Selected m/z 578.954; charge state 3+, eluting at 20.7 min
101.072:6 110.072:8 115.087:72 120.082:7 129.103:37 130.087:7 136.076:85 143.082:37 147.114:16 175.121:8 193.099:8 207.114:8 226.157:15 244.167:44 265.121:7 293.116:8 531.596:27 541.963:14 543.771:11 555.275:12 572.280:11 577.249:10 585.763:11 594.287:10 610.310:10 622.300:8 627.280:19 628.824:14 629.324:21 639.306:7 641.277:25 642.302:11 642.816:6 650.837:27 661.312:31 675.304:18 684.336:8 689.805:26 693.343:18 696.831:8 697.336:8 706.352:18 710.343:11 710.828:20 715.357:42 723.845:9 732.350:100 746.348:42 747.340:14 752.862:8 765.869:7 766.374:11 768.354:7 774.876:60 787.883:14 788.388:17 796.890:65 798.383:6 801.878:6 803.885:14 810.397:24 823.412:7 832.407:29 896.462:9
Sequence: none found

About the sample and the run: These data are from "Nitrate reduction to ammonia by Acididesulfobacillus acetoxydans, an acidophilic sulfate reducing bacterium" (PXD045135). Species of origin: Acididesulfobacillus acetoxydans. Conditions of this sample: strain: DSM 29876; material: cells; medium: anoxic basal medium with glycerol and yeast extract; time: mid-exponential phase; treatment: nitrate as electron acceptor (20 mM nitrate). The digest was prepared with trypsin. Mass spectrometer Orbitrap Exploris 480, fragmentation HCD.